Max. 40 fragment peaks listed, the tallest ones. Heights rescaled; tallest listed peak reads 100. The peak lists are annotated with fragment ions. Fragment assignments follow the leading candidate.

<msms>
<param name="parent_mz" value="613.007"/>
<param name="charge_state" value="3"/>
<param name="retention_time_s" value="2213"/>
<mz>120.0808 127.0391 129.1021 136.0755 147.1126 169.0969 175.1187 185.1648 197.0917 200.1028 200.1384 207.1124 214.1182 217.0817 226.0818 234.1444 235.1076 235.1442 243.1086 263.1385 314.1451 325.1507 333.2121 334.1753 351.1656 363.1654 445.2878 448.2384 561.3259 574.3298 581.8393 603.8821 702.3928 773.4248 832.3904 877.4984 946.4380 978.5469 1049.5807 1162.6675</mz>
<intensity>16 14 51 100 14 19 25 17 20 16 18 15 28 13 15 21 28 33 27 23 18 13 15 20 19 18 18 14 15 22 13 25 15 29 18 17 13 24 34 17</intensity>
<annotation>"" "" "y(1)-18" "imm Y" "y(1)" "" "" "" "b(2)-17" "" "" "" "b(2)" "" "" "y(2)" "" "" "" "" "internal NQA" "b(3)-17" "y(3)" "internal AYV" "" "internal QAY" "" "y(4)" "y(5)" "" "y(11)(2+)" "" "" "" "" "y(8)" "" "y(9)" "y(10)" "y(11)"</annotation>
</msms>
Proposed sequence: VNQAYVIATSTKIDVSK
Estimated probability: 0.99
Formula: C81H137N21O27
Share of listed intensity explained: 51%

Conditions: The sample was digested using trypsin. MS/MS on Q Exactive, fragmentation by HCD.